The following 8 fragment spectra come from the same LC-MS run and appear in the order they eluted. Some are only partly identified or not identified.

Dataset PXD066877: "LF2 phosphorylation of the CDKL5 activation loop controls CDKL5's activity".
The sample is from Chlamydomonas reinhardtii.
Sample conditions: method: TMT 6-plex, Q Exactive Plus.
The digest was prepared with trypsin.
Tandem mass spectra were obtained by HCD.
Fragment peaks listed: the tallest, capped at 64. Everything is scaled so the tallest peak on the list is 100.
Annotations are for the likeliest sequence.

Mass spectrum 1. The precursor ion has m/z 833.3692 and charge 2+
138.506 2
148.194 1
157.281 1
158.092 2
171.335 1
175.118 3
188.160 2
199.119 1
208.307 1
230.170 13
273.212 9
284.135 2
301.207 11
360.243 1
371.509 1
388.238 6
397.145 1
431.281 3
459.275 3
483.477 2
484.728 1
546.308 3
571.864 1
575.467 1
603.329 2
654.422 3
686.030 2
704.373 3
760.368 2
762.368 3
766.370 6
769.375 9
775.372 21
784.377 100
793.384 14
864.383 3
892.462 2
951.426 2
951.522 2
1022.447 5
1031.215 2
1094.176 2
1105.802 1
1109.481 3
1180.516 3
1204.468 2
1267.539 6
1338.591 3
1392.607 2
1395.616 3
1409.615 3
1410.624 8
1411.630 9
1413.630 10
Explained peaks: y1 = 175.118 | b1 = 301.207 | b2 = 388.238 | b3 = 459.275 | b4 = 546.308 | b5 = 603.329 | b6 = 704.373 | b8 = 892.462 | y1-17 = 158.092 | y10-98 = 864.383 | y12-98 = 1022.447 | y13-98 = 1109.481 | y14-98 = 1180.516 | y15-98 = 1267.539 | a1 = 273.212 | a2 = 360.243 | a3 = 431.281 | precursor-98^2 = 784.377 | whole tag = 230.170
Possible identities:
* [TMT6plex]-ASASGTSTSGS[Phospho]GSGSR	very low, 25%
* [TMT6plex]-ASASGTSTSGSGS[Phospho]GSR	very low, 25%
* [TMT6plex]-ASASGTSTS[Phospho]GSGSGSR	very low, 25%
* [TMT6plex]-ASASGTSTSGSGSGS[Phospho]R	very low, 20%
Protein: Inositol polyphosphate-related phosphatase domain-containing protein (CHLRE_11g467546v5, A0A2K3D791)

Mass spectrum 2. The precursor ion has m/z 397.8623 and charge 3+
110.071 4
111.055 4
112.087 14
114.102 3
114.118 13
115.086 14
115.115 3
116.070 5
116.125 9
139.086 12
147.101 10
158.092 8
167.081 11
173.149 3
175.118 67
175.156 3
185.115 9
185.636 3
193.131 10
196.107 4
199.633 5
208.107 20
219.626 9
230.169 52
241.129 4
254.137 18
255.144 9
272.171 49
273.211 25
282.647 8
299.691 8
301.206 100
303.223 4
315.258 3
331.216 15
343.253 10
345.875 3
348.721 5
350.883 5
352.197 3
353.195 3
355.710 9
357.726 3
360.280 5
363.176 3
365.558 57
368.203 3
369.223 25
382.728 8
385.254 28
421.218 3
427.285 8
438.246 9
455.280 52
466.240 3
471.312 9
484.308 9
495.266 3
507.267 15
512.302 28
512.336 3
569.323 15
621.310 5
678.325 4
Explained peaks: y1 = 175.118 | y2 = 272.171 | y3 = 369.223 | y3^2 = 185.115 | b1 = 301.206 | b3 = 455.280 | b4 = 512.302 | b5 = 569.323 | y1-17 = 158.092 | y2-17 = 255.144 | y3-17 = 352.197 | y4-98 = 438.246 | y4-98^2 = 219.626 | a1 = 273.211 | a3 = 427.285 | a4 = 484.308 | immonium R-17 = 112.087 | whole tag = 230.169
Possible identities:
* [TMT6plex]-APGGGSS[Phospho]PPR	high, 98%
Formula: C44[13C]4H80N14[15N]O18P | Calculated mass: 1190.5648 Da | Protein: Uncharacterized protein (CHLRE_15g639100v5, A0A2K3CWR1)

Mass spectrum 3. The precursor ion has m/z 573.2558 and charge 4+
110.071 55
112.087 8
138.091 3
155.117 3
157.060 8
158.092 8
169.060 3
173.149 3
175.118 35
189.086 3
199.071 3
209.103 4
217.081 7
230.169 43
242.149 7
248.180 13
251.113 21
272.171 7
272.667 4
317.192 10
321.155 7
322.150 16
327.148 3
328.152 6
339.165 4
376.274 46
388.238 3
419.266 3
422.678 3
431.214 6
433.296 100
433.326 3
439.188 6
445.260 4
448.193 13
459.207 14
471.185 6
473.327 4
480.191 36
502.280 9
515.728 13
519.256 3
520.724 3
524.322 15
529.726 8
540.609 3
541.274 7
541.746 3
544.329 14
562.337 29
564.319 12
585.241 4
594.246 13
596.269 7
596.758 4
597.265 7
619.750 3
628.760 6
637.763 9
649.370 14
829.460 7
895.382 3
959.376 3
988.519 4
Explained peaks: y1 = 376.274 | y2 = 433.296 | y3 = 562.337 | y4 = 649.370 | b2 = 251.113 | b3 = 322.150 | b4 = 459.207 | b5 = 596.269 | b7^2 = 422.678 | b8 = 959.376 | b8^2 = 480.191 | b9^2 = 529.726 | b10^2 = 594.246 | b11^2 = 637.763 | y3-18 = 544.329 | y3-18^2 = 272.667 | b8-64 = 895.382 | b8-18^2 = 471.185 | b9-18^2 = 520.724 | b10-18^2 = 585.241 | b11-18^2 = 628.760 | a4 = 431.214 | internal ES-28 = 189.086 | internal ES-18 = 199.071 | internal HA = 209.103 | internal ES = 217.081 | immonium H = 110.071 | whole tag = 230.169
Possible identities:
* [Acetyl]-AHAHHTM[Oxidation]DVESLS[Phospho]SSEGK[TMT6plex]	low, 45%
* [Acetyl]-AHAHHTM[Oxidation]DVESLSS[Phospho]SEGK[TMT6plex]	very low, 30%
* [Acetyl]-AHAHHTM[Oxidation]DVES[Phospho]LSSSEGK[TMT6plex]	very low, 25%
Protein: GPR1/FUN34/yaaH family protein (CHLRE_17g702950v5, A0A2K3CP19)

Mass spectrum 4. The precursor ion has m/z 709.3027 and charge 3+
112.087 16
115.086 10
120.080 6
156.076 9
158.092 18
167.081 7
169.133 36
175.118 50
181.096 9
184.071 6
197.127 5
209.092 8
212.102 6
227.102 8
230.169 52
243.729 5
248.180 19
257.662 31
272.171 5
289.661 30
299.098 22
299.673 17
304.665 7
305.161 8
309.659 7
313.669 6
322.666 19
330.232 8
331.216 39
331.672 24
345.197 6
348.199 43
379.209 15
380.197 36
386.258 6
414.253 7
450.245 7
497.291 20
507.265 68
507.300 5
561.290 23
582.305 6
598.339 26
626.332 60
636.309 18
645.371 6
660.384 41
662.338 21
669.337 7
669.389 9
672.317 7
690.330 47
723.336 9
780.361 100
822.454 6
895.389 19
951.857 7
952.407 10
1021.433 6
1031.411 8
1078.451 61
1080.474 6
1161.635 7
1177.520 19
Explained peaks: y1 = 175.118 | y3 = 379.209 | y4 = 450.245 | y5 = 507.265 | y6 = 636.309 | y7 = 723.336 | y8 = 780.361 | y9 = 895.389 | y10 = 952.407 | y1-17 = 158.092 | y2-17 = 305.161 | y11-98 = 1021.433 | y12-98 = 1078.451 | y13-98 = 1177.520 | b2-64 = 414.253 | b3-64 = 561.290 | b4-64 = 690.330 | immonium R-17 = 112.087 | immonium F = 120.080 | whole tag = 230.169
Possible identities:
* [TMT6plex]-M[Oxidation]TM[Oxidation]EPVGS[Phospho]GDGSEGAGFR	fairly high, 90%
Formula: C80[13C]4H134N22[15N]O35PS2 | Calculated mass: 2124.8696 Da | Protein: Radial spoke protein 10 (CHLRE_16g690450v5, A0A2K3CU78)

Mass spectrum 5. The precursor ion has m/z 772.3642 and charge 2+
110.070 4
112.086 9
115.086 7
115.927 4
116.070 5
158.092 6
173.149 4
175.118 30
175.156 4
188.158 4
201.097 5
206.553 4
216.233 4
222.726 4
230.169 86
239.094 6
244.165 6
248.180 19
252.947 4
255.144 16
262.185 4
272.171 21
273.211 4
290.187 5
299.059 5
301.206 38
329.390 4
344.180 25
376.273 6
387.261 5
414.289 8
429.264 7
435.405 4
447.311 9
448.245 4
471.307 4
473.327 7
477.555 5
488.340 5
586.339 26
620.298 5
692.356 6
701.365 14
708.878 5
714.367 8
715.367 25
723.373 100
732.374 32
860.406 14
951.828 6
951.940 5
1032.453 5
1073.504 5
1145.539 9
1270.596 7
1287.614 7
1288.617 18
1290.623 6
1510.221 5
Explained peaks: y1 = 175.118 | y2 = 272.171 | b1 = 301.206 | b2 = 414.289 | b3 = 471.307 | b4 = 586.339 | y1-17 = 158.092 | y2-17 = 255.144 | y8-98 = 860.406 | y10-98 = 1032.453 | y11-98 = 1145.539 | a1 = 273.211 | precursor-98^2 = 723.373 | immonium R-17 = 112.086 | whole tag = 230.169
Possible identities:
* [TMT6plex]-ALGDESTSTT[Phospho]PR	low, 40%
* [TMT6plex]-ALGDES[Phospho]TSTTPR	very low, 20%
* [TMT6plex]-ALGDEST[Phospho]STTPR	very low, 15%
* [TMT6plex]-ALGDESTS[Phospho]TTPR	very low, 15%
Protein: Methyltransferase domain-containing protein (CHLRE_17g699350v5, A0A2K3CNU8)

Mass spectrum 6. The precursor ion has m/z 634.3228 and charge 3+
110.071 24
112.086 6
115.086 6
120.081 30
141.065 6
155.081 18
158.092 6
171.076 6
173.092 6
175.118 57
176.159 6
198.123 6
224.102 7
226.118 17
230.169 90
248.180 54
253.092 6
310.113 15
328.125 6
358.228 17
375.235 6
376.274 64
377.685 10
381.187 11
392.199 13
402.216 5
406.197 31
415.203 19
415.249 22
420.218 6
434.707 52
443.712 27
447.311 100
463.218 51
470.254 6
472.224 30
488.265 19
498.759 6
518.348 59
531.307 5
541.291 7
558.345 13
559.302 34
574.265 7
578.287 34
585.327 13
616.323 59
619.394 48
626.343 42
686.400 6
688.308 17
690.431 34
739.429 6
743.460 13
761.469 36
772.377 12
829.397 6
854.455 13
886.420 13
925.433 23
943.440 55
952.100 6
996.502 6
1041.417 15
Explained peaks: y1 = 376.274 | y2 = 447.311 | y3 = 518.348 | y4 = 619.394 | y5 = 690.431 | y6 = 761.469 | b4 = 488.265 | b5 = 559.302 | b6 = 616.323 | b11 = 1041.417 | y6-18 = 743.460 | b4-18 = 470.254 | b5-18 = 541.291 | b8-98 = 772.377 | b9-98 = 829.397 | b10-98 = 886.420 | b11-98 = 943.440 | a5 = 531.307 | internal AT-18 = 155.081 | internal AT = 173.092 | whole tag = 230.169
Possible identities:
* [TMT6plex]-GGGSAGS[Phospho]SGGGVAATAAK[TMT6plex]	low, 55%
* [TMT6plex]-GGGSAGSS[Phospho]GGGVAATAAK[TMT6plex]	low, 45%

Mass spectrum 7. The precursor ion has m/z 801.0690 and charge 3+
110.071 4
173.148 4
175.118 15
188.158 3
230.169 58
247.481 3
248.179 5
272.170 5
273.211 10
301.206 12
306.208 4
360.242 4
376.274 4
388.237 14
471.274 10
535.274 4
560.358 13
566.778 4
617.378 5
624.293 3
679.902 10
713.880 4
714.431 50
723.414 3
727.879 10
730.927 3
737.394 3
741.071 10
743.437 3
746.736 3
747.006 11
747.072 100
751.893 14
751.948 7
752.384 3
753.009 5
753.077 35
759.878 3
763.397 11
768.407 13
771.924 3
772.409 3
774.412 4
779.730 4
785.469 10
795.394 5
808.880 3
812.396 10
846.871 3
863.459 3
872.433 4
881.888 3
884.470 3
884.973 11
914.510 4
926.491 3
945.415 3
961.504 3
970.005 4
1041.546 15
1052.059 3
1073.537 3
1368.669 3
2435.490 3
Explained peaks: y1 = 376.274 | y3 = 560.358 | y4 = 617.378 | y5 = 714.431 | y6 = 785.469 | y7 = 914.510 | y9^2 = 679.902 | y10^2 = 763.397 | b1 = 301.206 | b2 = 388.237 | b3 = 535.274 | y3-17^2 = 272.170 | y11-98^2 = 771.924 | y11-17^2 = 812.396 | y13-98^2 = 884.973 | b3-64 = 471.274 | b7-98 = 945.415 | b10-98^2 = 759.878 | b13-98^2 = 872.433 | a1 = 273.211 | a2 = 360.242 | precursor-98^3 = 768.407 | precursor-64^3 = 779.730 | precursor-17^3 = 795.394 | whole tag = 230.169
Possible identities:
* [TMT6plex]-ASM[Oxidation]PEDS[Phospho]SK[TMT6plex]EAPGPSK[TMT6plex]	fairly high, 95%
Formula: C90[13C]12H169N21[15N]3O37PS | Calculated mass: 2400.1852 Da | Protein: Dynein regulatory complex subunit 2 (DRC2, A8JB22)

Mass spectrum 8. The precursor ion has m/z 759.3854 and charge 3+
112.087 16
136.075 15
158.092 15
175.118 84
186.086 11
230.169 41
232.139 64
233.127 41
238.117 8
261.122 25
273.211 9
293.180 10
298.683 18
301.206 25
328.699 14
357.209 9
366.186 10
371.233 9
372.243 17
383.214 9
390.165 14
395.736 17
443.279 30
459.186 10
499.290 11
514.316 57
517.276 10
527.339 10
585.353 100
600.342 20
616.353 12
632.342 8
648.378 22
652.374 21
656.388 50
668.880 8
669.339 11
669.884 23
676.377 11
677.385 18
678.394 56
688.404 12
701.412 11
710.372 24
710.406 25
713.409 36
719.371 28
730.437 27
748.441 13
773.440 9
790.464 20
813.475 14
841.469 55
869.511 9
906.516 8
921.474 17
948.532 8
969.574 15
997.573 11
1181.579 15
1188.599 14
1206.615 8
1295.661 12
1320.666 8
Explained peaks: y1 = 175.118 | y4 = 527.339 | b1 = 301.206 | b2 = 372.243 | b3 = 443.279 | b4 = 514.316 | b5 = 585.353 | b6 = 656.388 | b7 = 713.409 | b8 = 841.469 | y1-17 = 158.092 | y5-98^2 = 298.683 | y7-98 = 790.464 | y7-98^2 = 395.736 | y9-98 = 948.532 | a1 = 273.211 | a8 = 813.475 | internal GQ = 186.086 | internal PY-28 = 233.127 | internal PY = 261.122 | internal PYE = 390.165 | immonium R-17 = 112.087 | immonium Y = 136.075 | whole tag = 230.169
Possible identities:
* [TMT6plex]-AAAAAAGQPYESAPPS[Phospho]PVRR	high, 99%
Formula: C93[13C]4H156N28[15N]O32P | Calculated mass: 2275.1313 Da | Protein: Uncharacterized protein (CHLRE_06g275950v5, A0A2K3DNN1)